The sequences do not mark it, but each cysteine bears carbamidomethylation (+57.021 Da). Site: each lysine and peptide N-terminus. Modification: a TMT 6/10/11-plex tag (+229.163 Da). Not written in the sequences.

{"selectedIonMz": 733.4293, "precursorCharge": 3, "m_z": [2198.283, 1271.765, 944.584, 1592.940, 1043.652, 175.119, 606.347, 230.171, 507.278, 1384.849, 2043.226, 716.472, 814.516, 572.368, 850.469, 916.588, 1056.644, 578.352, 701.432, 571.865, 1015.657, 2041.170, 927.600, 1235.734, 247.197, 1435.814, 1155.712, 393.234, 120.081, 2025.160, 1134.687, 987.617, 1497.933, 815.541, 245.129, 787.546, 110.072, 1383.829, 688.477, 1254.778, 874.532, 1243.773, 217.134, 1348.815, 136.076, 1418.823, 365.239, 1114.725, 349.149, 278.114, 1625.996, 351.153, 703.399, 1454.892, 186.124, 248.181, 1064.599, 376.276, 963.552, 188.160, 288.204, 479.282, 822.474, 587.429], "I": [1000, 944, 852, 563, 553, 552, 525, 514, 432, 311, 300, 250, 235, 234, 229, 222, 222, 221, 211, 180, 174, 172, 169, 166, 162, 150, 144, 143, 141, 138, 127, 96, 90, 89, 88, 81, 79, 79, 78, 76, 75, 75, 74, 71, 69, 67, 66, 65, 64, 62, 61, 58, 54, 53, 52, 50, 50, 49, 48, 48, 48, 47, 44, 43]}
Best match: YNVPFLTFINKLDR (confidence 0.99)
Elemental formula: C99[13C]8H166N22[15N]2O25
Calculated monoisotopic mass: 2197.2665 Da
Mass error: -0.2 ppm
Explained intensity: 42%
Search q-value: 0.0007
Organism: Homo sapiens
Order not fixed by the main ion series: N10-D13
Marked peaks: Imm-F = 120.081, Imm-Y = 136.076, y1 = 175.119, intact tag = 230.171, a1 = 365.239, b1 = 393.234, a2 = 479.282, b2 = 507.278, a3 = 578.352, b3 = 606.347, b4 = 703.399, a5 = 822.474, b5 = 850.469, y5 = 874.532, b6 = 963.552, y6 = 987.617, b7 = 1064.599, y7 = 1134.687, y8 = 1235.734, y9 = 1348.815, y11 = 1592.940, prec = 2198.283

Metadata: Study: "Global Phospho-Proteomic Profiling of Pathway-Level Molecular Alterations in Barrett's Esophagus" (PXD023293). The sample was sourced from Homo sapiens. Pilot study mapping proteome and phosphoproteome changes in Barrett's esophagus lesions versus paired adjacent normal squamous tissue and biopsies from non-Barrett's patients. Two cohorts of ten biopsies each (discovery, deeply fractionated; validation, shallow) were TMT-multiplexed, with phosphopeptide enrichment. Conditions of this sample: material: esophageal biopsy; multiplexed: Barrett's esophagus, paired adjacent normal and non-Barrett's control biopsies. The proteins had been digested by trypsin. The instrument used was Q Exactive HF-X. Fragments with a clear isotope pattern were recalculated as singly charged ions.